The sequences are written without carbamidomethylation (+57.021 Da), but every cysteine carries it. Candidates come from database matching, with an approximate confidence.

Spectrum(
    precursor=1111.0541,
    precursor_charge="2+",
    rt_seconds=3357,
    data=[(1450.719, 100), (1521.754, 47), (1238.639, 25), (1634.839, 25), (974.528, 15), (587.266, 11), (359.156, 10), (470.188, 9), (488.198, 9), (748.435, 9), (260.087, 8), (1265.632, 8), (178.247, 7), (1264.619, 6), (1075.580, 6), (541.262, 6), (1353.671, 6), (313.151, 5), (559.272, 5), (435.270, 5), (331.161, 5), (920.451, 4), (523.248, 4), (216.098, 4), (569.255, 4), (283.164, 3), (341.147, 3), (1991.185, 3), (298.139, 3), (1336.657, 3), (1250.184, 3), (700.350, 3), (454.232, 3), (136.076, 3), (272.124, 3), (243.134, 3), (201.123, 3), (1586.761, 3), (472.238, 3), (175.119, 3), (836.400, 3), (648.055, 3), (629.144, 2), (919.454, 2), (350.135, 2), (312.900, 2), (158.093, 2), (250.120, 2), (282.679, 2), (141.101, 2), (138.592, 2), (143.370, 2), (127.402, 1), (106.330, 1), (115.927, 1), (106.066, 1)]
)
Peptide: EVSDGVIAPDYTPEALEIFR
Certainty: 99%
Modifications: none; Matched intensity: 76%; Bond coverage: 11 of 19; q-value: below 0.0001
Identified fragments: 1450.719 (y12); 1521.754 (y13); 1238.639 (y10); 1634.839 (y14); 974.528 (y8); 587.266 (b6); 359.156 (internal VSDG); 470.188 (b5-H2O); 488.198 (b5); 748.435 (y6); 260.087 (internal SDG); 1075.580 (y9); 1353.671 (y11); 559.272 (a6); 435.270 (y3); 569.255 (b6-H2O); 298.139 (b3-H2O); 700.350 (b7); 136.076 (Imm-Y); 272.124 (internal DGV); 243.134 (internal LE); 201.123 (a2); 175.119 (y1); 158.093 (y1-NH3)

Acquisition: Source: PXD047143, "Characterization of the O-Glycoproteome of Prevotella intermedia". The sample was obtained from Prevotella intermedia ATCC 25611 = DSM 20706. The sample: strain: ATCC 25611. The peptides come from proteins digested with trypsin. The measurements were made on Orbitrap Fusion Lumos.